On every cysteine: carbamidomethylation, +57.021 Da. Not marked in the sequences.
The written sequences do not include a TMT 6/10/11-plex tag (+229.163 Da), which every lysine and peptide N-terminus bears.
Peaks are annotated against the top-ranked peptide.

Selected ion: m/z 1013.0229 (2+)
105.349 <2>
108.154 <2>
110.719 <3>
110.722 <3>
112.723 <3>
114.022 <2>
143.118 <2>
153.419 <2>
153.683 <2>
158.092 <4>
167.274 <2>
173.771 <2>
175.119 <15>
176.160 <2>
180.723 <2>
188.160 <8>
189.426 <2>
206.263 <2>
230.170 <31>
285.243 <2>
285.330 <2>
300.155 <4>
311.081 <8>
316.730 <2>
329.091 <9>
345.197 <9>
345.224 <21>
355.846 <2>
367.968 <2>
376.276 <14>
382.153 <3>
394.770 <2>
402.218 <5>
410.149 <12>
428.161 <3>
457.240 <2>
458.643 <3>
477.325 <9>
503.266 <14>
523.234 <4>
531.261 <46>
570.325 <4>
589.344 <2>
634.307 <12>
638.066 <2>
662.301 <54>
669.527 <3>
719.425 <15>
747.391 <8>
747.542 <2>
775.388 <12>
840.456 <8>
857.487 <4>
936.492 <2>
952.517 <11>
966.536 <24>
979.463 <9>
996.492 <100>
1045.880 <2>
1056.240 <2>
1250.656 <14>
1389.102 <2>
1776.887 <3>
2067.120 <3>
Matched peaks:
376.276: y1 +K
477.325: y2 +T
719.425: y4 +NQ
1250.656: y9
345.197: b1 +D
402.218: b2 +G
531.261: b3 +E
662.301: b4 +M
775.388: b5 +I
503.266: a3
634.307: a4
747.391: a5
230.170: intact tag
Top hit: DGEMIPYGVDNQTK
Estimated confidence: confident
Next best: none
Modified residues: only the fixed ones
Monoisotopic mass: 2024.0290 Da
Precursor mass error: +1.1 ppm
Explained intensity: 43%
Source protein: Immunoglobulin-like and fibronectin type III domain-containing protein 1 (Igfn1, Q3KNY0)
Precursor neutral mass: 2024.031 Da
Stretches of unproven order: P6-D10, N11-Q12

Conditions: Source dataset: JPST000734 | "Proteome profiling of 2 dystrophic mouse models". Species: Mus musculus. The sample: strain: C57BL/6 background; material: tibialis anterior muscle; health: mixed: healthy and Duchenne muscular dystrophy models; time: 80 weeks of age; multiplexed genotypes: wild type, mdx, mdx52 (3 mice each); fraction: IEF fraction 13. Proteins were cut into peptides with trypsin. Fragmentation was carried out by HCD, with Q Exactive as the instrument.